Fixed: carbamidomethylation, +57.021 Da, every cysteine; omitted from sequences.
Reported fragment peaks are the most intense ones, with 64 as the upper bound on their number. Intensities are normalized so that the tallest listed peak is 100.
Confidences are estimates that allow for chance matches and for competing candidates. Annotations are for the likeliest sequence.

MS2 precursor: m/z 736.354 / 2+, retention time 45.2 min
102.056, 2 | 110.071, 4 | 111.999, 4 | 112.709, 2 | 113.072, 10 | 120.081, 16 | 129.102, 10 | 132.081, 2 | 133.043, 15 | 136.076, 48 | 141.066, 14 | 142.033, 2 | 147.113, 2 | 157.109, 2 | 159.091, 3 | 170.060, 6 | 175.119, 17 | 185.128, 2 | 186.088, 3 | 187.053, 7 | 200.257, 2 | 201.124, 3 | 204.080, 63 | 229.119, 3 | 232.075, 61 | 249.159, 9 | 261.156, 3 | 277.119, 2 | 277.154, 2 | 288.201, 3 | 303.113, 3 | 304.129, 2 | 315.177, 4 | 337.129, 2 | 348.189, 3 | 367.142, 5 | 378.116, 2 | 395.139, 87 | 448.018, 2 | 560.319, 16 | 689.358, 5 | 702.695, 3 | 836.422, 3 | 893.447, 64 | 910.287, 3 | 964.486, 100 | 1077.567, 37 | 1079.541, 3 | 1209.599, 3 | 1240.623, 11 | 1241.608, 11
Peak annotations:
y1+	175.119
y2+	288.201
y5+	560.319
y6+	689.358
y7+	836.422
y8+	893.447
y9+	964.486
y10+	1077.567
y11+	1240.623
b2+	232.075
b3+	395.139
y1-H2O+	157.109
a1+	133.043
a2+	204.080
a3+	367.142
int. IA	185.128
int. GQ	186.088
int. SL	201.124
int. YI-CO	249.159
int. FE	277.119
int. YI	277.154
int. AYI	348.189
imm E	102.056
imm F	120.081
imm Y	136.076
Sequence: CAYIAGFEGQSLR
Reliability: confident, 99%
PTMs: only the fixed ones; Elemental formula: C64H98N18O20S; Monoisotopic mass: 1470.6925 Da; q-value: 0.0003; Residues whose order the peaks leave open: C1-A2, G9-S11

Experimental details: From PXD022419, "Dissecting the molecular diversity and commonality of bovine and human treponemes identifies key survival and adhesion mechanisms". Conditions of this sample: organism: Treponema pedis; material: cell pellet. The protease used was trypsin. Instrument = Q Exactive.